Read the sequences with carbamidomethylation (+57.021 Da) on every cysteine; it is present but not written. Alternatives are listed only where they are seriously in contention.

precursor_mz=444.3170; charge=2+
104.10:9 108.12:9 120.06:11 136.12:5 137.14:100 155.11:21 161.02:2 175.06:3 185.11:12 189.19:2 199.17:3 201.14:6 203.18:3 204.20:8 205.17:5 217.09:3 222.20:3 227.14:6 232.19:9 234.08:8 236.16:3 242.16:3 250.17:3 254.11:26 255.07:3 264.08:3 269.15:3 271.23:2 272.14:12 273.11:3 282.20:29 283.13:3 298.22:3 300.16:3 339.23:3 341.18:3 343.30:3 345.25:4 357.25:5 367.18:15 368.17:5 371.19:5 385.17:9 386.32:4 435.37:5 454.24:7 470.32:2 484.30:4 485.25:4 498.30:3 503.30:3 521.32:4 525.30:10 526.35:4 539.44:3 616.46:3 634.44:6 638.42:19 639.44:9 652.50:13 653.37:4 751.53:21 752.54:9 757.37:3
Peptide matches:
* K[Label:13C(6)15N(2)]LLASLVK[Label:13C(6)15N(2)] (99%)
Modifications: a heavy SILAC label on K1 and a heavy SILAC label on K8
Chemical formula: C29[13C]12H78N6[15N]4O10
Explained intensity: 55%
Species: Homo sapiens
Ions assigned: [(155.11, "y1"), (254.11, "y2"), (367.18, "y3"), (454.24, "y4"), (525.30, "y5"), (638.42, "y6"), (751.53, "y7"), (250.17, "b2"), (521.32, "b5"), (634.44, "b6"), (137.14, "y1-H2O"), (236.16, "y2-H2O"), (232.19, "b2-H2O"), (345.25, "b3-H2O"), (503.30, "b5-H2O"), (616.46, "b6-H2O"), (222.20, "a2"), (368.17, "y3 iso1"), (526.35, "y5 iso1"), (639.44, "y6 iso1"), (752.54, "y7 iso1")]

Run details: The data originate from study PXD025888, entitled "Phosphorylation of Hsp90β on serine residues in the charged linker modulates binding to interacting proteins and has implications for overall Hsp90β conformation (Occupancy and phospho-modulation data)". The analysed material came from Homo sapiens. MS instrument: Orbitrap Fusion. Fragment masses are of low resolution, good to about 0.5 m/z.